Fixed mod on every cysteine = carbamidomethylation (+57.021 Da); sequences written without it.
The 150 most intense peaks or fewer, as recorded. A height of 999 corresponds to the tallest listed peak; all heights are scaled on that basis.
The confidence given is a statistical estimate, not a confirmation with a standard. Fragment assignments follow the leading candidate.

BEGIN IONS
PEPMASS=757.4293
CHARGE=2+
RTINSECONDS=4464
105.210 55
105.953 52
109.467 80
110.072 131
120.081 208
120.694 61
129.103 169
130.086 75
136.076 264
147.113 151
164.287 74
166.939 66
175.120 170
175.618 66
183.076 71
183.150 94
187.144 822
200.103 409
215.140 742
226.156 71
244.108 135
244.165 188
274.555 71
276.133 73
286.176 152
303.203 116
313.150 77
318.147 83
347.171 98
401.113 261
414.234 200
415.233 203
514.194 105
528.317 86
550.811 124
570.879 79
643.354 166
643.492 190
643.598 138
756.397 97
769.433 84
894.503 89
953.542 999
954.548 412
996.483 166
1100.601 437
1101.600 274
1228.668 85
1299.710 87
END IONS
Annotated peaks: y1 +K 147.11; y2 +P 244.17; y4 +GN 415.23; y5 +L 528.32; y9 953.54; y10 +F 1100.60; y10++ 550.81; y11 +Q 1228.67; y12 +A 1299.71; b2 +TL 215.14; b3 +A 286.18; b4 +Q 414.23; y1-H2O 129.10; y1-NH3 130.09; y2-H2O 226.16; a2 187.14; internal AQ 200.10; internal QF 276.13; internal PNT 313.15; internal AQF 347.17; immonium F 120.08; y9 13C 954.55; y10 13C 1101.60
Potential peptides:
1. TLAQFPNTLLGNPK | near certain
Modifications: none
Calculated mass: 1512.8300 Da
Mass error: +9.3 ppm
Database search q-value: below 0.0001
Taxon: Mus musculus

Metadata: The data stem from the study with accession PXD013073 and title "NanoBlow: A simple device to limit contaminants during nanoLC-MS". Organism(s): Mus musculus. The sample: material: brain tryptic digest; dose: 100 ng peptide injected. Enzyme: trypsin. Data were collected with HCD fragmentation on Q Exactive.